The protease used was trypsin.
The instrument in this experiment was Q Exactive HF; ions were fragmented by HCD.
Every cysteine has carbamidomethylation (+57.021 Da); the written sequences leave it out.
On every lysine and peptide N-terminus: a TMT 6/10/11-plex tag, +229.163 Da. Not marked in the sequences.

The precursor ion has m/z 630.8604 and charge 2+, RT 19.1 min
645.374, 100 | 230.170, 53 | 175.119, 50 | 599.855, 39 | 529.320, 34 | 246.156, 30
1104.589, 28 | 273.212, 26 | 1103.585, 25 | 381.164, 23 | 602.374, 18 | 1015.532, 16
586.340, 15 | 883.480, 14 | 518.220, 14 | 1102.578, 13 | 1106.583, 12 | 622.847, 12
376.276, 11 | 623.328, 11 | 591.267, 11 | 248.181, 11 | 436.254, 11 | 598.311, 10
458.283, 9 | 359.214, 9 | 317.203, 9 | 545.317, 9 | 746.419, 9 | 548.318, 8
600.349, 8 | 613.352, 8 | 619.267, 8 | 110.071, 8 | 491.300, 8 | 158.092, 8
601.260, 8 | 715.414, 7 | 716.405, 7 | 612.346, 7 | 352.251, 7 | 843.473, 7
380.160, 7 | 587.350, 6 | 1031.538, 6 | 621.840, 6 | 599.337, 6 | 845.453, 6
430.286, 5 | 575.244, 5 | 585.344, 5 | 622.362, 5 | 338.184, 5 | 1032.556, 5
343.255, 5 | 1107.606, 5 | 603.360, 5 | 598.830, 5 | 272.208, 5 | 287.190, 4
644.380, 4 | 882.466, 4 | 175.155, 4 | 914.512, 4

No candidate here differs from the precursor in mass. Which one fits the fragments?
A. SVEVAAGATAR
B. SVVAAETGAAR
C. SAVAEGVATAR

(A)

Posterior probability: 99%
Peak annotations:
- y1, 175.119
- y2, 246.156
- y8, 716.405
- y9, 845.453
- b1, 317.203
- b3, 545.317
- b4, 644.380
- b5, 715.414
- b7, 843.473
- b8, 914.512
- y1-NH3, 158.092
- y7-H2O, 599.337
- intact tag, 230.170